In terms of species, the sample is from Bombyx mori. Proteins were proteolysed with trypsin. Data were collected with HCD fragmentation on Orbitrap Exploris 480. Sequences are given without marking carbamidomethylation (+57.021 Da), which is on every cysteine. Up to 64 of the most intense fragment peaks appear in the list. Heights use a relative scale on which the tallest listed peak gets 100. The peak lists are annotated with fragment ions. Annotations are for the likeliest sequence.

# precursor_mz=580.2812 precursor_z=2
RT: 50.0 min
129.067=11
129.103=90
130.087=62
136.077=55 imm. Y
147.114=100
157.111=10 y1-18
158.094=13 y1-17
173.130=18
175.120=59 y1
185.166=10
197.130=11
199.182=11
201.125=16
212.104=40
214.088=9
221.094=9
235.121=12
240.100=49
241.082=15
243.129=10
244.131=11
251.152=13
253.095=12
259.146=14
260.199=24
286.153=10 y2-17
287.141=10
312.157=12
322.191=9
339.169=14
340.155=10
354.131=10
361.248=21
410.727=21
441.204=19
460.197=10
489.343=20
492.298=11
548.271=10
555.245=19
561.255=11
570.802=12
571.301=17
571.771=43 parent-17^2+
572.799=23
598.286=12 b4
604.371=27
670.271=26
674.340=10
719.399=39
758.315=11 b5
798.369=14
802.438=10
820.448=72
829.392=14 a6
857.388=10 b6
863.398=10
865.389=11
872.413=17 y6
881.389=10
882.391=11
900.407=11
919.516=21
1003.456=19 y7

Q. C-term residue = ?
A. Arginine, written R.

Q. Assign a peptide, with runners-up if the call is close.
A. RMFYCVQR (prob. 99%)